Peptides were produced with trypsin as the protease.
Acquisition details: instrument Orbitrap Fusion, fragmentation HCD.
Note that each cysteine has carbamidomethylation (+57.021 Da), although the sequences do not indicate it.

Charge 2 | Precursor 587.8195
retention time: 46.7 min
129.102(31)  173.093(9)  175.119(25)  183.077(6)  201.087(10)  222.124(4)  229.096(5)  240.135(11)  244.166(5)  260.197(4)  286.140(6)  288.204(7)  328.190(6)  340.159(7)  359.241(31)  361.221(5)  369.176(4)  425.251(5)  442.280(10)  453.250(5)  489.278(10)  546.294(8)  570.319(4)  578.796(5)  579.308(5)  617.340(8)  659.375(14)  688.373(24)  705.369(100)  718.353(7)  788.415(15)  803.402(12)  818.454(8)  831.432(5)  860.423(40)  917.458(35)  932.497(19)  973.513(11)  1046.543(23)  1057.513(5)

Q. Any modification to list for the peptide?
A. No modifications to list.

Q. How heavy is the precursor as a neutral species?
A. It is 1173.624 Da, since (m/z − 1.00728) × 2 gives that value.

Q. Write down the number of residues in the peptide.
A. Length: 10 residues.

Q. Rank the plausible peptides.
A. KNNIPANFTR, 99%

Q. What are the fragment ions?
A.
- y1, 175.119
- y6, 705.369
- y7, 818.454
- y8, 932.497
- y9, 1046.543
- b3-NH3, 340.159
- b4-NH3, 453.250
- precursor-NH3++, 579.308
Likely co-fragmented peptide: EALGDAQQSVR (2+, m/z 587.30): b2 201.087, y3 361.221, y4 489.278, y5 617.340, y6 688.373, y7 803.402, y8 860.423, y9 973.513